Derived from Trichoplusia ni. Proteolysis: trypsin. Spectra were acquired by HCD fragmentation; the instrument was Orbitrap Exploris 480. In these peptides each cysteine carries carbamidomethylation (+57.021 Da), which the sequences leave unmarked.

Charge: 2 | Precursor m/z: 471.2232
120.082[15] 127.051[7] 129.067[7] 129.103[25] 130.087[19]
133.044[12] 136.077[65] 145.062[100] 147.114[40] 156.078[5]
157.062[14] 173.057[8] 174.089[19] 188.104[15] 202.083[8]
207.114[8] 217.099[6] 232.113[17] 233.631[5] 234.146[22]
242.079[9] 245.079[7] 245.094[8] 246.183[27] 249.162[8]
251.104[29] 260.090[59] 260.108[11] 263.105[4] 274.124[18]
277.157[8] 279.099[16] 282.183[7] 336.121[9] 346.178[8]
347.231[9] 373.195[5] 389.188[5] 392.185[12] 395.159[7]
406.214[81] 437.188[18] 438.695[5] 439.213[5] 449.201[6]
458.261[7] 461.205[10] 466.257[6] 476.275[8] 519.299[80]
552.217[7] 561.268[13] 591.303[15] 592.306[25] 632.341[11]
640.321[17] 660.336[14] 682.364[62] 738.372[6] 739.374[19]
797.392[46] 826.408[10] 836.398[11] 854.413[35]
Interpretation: SGDYLCVK (secure, 99%)
PTMs: only the fixed ones
Formula: C40H64N10O14S
Error: -0.6 ppm
Share of listed intensity explained: 71%
Protein: Eukaryotic translation initiation factor 3 subunit B (LOC113494682, A0A7E5VL21)
Protein positions: 399-406
Marked peaks: 127.051: b2-H2O | 129.103: y1-H2O | 130.087: y1-NH3 | 133.044: imm. C(cam) | 136.077: imm. Y | 145.062: b2 | 147.114: y1 | 173.057: int(GD) | 232.113: int(CV-CO) | 242.079: b3-H2O | 246.183: y2 | 249.162: int(YL-CO) | 251.104: int(DY-CO) | 260.090: b3 | 260.108: int(CV) | 274.124: int(LC) | 277.157: int(YL) | 279.099: int(DY) | 336.121: int(GDY) | 373.195: int(LCV) | 389.188: y3-NH3 | 392.185: int(DYL) | 406.214: y3 | 437.188: int(YLC) | 519.299: y4 | 552.217: int(DYLC) | 682.364: y5 | 797.392: y6 | 836.398: y7-H2O | 854.413: y7